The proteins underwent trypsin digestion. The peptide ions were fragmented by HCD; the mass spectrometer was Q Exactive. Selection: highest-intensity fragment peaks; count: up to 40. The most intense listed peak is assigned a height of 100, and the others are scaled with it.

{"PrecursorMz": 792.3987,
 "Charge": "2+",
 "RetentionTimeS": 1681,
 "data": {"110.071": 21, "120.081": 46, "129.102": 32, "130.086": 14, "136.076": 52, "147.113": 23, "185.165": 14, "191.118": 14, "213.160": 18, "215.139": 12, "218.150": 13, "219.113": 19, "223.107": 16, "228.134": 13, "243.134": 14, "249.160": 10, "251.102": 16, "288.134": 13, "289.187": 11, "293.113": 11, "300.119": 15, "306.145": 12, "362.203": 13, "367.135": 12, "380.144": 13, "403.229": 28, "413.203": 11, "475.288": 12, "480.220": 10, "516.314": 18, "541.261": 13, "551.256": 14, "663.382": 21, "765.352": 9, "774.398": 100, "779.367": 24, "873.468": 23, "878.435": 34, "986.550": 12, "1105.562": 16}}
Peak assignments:
mz,ion
147.11,y1
362.20,y3
475.29,y4
774.40,y7
873.47,y8
986.55,y9
219.11,b2
306.15,b3
129.10,y1-H2O
130.09,y1-NH3
288.13,b3-H2O
191.12,a2
185.17,int LV-CO
213.16,int LV
215.14,int EL-CO
223.11,int SY-CO
243.13,int EL
251.10,int SY
293.11,int YE
300.12,int PSD
380.14,int SYE
413.20,int PSDI
541.26,int PSDIQ
120.08,imm. F
136.08,imm. Y
Potential peptides:
1) FASYELVPSDIQSK 0.90
PTMs: none
Formula: C72H110N16O24
Calculated monoisotopic mass: 1582.7879 Da
Precursor error: -3.2 ppm
Intensity explained: 68%
Precursor neutral mass: 1582.783 Da
Order taken from the database: F1-A2, Y4-E5, P8-D10, Q12-S13